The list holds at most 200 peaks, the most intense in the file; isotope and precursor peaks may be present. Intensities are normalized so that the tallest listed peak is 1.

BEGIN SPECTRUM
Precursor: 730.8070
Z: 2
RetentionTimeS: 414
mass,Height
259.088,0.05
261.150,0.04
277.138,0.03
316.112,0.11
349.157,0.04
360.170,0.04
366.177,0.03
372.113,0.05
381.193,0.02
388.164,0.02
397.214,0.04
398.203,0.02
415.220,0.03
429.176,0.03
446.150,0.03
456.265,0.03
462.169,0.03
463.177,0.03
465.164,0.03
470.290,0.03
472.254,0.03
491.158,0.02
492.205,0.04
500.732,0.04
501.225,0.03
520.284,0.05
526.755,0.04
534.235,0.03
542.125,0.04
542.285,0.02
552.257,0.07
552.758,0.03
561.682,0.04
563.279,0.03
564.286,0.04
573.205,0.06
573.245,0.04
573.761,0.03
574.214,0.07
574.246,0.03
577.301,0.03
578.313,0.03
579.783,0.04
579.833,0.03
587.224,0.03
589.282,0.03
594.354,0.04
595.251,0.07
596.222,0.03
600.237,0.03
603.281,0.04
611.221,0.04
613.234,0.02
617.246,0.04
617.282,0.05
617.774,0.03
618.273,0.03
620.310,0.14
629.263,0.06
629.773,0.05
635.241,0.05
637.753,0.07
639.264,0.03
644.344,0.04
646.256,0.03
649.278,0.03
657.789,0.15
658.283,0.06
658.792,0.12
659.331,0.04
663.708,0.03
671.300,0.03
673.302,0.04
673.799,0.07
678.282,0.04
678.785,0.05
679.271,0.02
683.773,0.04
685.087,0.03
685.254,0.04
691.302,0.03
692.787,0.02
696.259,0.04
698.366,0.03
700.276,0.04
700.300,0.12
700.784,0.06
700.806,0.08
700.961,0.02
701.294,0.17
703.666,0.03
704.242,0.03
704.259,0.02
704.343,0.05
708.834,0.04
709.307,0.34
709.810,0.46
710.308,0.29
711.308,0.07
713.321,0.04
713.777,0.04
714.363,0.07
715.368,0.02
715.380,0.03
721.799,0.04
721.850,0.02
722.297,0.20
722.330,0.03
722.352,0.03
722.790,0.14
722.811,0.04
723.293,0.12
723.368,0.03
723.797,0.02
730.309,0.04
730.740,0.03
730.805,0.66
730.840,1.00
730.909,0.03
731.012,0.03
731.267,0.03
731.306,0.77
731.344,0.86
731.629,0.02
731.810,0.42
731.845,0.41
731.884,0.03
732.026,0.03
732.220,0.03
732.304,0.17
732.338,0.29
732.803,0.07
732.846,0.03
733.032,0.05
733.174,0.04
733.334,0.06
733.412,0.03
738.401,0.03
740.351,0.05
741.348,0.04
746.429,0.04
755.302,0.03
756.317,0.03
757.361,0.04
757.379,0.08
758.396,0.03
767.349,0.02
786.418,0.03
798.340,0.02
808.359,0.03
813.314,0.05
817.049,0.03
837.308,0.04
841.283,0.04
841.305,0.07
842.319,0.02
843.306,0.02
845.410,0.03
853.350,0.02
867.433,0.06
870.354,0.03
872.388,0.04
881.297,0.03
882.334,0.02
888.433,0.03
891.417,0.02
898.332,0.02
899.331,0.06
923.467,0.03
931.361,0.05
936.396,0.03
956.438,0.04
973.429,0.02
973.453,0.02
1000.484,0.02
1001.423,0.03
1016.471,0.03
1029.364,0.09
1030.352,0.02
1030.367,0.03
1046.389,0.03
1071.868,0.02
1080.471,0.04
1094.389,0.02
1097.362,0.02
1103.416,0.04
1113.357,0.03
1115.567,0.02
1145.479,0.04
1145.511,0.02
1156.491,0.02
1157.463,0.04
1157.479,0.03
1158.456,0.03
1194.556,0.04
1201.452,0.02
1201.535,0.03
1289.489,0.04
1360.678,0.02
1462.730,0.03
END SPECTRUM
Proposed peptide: DAEEQMHGMK(carb)NK
Reliability: 80%
Runners-up: DAEEQMHGMKNK(carb) 5%
Precursor neutral mass: 1459.599 Da
Labelled peaks, assuming the first:
ion	m/z
y2	261.150
b3	316.112
y3-17	415.220
b5	573.205
y5-17	603.281
y5	620.310
y10-17^2+	629.263
y11^2+	673.302
b6	704.242
prec-18^2+	721.799
prec-17^2+	722.297
prec^2+	730.805
y6-17	740.351
y6-17 13C	741.348
y6	757.379
a7	813.314
b7	841.305
b8-17	881.297
b8	898.332
y8	1016.471
b9	1029.364
b9 13C	1030.367
y9	1145.511

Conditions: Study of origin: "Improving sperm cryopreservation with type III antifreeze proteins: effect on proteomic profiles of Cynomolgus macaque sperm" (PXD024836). Sample details: organism: Macaca fascicularis; material: sperm. Proteins were digested with trypsin. The instrument was timsTOF Pro.